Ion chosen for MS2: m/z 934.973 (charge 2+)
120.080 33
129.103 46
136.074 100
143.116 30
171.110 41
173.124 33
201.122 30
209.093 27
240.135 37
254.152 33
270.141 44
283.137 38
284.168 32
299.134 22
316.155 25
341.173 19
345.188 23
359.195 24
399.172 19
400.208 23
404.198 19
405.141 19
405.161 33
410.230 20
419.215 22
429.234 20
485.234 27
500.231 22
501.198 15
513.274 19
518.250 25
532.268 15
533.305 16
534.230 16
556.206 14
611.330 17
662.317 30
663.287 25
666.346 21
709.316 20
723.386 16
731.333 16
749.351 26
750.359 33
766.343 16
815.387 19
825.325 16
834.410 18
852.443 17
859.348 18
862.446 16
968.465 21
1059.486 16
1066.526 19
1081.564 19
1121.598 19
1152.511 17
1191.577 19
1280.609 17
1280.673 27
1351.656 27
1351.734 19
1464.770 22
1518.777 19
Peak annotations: 968.465 (y(9)) | 1081.564 (y(10)) | 1280.673 (y(12)) | 1464.770 (y(14)) | 405.161 (b(3)) | 518.250 (b(4)) | 500.231 (b(4)-18) | 120.080 (immonium F)
Peptide matches:
- C[Carbamidomethyl]PFLAAQLSQTGSSVFR: 90%
Elemental formula: C82H129N23O25S
Intensity explained: 13%
Bonds covered: 5 of 16
Protein: 5-aminolevulinate synthase, non-specific, mitochondrial (Alas1, Q8VC19)
Position in protein: 110-126
Neutral mass: 1867.931 Da
Stretches of unproven order: C1-F3, A6-Q7, S9-R17

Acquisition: Sample source (organism): Mus musculus. Digestion: trypsin. Acquired on TripleTOF 5600.